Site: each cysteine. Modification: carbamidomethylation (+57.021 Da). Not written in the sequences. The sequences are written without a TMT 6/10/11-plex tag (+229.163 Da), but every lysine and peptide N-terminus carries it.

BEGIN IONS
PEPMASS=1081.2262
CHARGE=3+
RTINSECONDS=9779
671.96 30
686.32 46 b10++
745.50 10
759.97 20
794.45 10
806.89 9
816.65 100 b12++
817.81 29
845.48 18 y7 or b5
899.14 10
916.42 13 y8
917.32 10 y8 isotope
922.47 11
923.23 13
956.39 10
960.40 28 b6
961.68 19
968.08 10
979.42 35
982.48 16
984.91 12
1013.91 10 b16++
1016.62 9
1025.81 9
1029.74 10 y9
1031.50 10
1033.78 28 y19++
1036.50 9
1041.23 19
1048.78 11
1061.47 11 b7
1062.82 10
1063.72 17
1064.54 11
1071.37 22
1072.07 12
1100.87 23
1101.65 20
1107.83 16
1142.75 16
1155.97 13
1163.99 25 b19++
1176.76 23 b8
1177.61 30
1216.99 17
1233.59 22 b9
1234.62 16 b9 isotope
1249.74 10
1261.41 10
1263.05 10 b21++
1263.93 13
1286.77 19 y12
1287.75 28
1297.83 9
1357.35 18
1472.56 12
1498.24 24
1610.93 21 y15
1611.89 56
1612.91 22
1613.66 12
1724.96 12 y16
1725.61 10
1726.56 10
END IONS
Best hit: NIQFLDTDGHFNPNIADALAQWGVLSR
Confidence: 0.99
Runners-up: none in contention
Formula: C143[13C]4H222N39[15N]O43 | Calculated monoisotopic mass: 3240.6519 Da | Mass error: +1.5 ppm | Intensity explained: 36% | Species: Paratrimastix pyriformis | Measured neutral mass: 3240.657 Da | Residues the ladder does not order: N1-D6, P13-I15, D17-A18, A20-Q21, W22-R27

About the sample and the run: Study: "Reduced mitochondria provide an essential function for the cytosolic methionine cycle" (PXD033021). The sample under study is from Paratrimastix pyriformis. Sample details: material: cells; tmt channels: differential centrifugation subcellular fractions (LOPIT). The peptides come from proteins digested with trypsin. Peptides were fragmented with CID and the spectra were recorded on Orbitrap Fusion. The fragment scans are low resolution (about ±0.5 m/z).